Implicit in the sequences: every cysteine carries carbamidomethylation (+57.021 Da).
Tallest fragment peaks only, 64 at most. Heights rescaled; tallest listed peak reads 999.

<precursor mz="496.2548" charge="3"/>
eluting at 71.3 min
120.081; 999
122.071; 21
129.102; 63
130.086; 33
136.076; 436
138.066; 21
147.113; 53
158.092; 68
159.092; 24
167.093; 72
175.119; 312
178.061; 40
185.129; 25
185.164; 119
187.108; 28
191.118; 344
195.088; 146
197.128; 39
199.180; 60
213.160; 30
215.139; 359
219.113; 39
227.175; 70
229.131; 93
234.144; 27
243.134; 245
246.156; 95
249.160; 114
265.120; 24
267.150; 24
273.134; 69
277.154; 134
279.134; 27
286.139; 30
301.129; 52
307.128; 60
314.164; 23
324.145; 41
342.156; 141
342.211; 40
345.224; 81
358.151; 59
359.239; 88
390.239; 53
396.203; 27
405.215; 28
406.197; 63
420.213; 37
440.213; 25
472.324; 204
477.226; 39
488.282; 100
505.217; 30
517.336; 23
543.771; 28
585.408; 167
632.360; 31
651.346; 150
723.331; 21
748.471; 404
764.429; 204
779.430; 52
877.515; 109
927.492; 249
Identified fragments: 175.119 -> y1, 246.156 -> y2, 345.224 -> y3, 488.282 -> y4, 651.346 -> y5, 764.429 -> y6, 927.492 -> y7, 219.113 -> b2, 723.331 -> b6, 158.092 -> y1-NH3, 229.131 -> y2-NH3, 191.118 -> a2, 167.093 -> int GH-CO, 195.088 -> int GH, 215.139 -> int E(me)V-CO, 243.134 -> int E(me)V, 249.160 -> int YL-CO, 273.134 -> int HY-CO, 277.154 -> int YL, 279.134 -> int YE(me)-CO, 301.129 -> int HY, 307.128 -> int YE(me), 342.156 -> int FGH, 358.151 -> int GHY, 406.197 -> int YE(me)V, 420.213 -> int LYE(me), 505.217 -> int FGHY, 120.081 -> imm. F, 136.076 -> imm. Y
Potential peptides:
1) AFFGHYLYE(me)VAR (very likely)
Modified residues: methylation on E9; Chemical formula: C73H99N17O17; Intensity explained: 69%; Bond coverage: 8 of 11; Observed mass: 1485.743 Da

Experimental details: Protease for the digest: trypsin. The spectra were recorded on Q Exactive.